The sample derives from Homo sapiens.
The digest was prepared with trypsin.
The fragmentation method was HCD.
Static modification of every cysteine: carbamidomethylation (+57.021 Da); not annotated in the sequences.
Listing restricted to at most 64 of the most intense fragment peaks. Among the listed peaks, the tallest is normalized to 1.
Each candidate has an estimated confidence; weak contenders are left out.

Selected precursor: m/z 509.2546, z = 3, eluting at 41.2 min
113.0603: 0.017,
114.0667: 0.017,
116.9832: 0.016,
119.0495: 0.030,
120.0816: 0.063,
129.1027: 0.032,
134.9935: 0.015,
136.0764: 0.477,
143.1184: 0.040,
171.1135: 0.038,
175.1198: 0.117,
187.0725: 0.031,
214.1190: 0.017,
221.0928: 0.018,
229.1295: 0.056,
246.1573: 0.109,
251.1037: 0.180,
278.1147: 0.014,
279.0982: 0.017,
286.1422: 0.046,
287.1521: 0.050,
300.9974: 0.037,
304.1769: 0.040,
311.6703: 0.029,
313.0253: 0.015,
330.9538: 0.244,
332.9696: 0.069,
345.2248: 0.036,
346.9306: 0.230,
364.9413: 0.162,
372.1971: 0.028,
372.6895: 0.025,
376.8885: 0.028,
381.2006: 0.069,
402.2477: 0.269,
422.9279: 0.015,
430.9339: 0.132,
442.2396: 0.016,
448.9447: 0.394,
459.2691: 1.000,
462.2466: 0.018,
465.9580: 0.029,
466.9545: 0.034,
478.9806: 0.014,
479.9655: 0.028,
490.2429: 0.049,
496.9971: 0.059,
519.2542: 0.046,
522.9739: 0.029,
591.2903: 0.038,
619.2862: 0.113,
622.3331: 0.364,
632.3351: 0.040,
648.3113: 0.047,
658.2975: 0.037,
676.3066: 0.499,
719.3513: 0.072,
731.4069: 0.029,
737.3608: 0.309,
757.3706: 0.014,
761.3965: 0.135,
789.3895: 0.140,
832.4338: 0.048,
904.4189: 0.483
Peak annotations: 175.1198 -> y1+ | 246.1573 -> y2+ | 345.2248 -> y3+ | 402.2477 -> y4+ | 459.2691 -> y5+ | 622.3331 -> y6+ | 311.6703 -> y6++ | 737.3608 -> y7+ | 304.1769 -> b2+ | 490.2429 -> b4+ | 619.2862 -> b5+ | 676.3066 -> b6+ | 789.3895 -> b7+ | 904.4189 -> b8+ | 229.1295 -> y2-NH3+ | 442.2396 -> y5-NH3+ | 719.3513 -> y7-H2O+ | 832.4338 -> y8-H2O+ | 287.1521 -> b2-NH3+ | 658.2975 -> b6-H2O+ | 462.2466 -> a4+ | 591.2903 -> a5+ | 648.3113 -> a6+ | 761.3965 -> a7+ | 143.1184 -> internal GL-CO | 171.1135 -> internal GL | 187.0725 -> internal GE | 214.1190 -> internal GGV | 221.0928 -> internal YG | 251.1037 -> internal DY-CO | 278.1147 -> internal YGG | 279.0982 -> internal DY | 286.1422 -> internal GLD | 120.0816 -> imm F | 136.0764 -> imm Y
Plausible peptides:
1. FRGEEGLDYGGVAR: 0.99
PTMs: none | Matched intensity: 73% | Backbone bonds with an ion: 11 of 13 | Order not shown by the fragments: F1-R2, G3-E4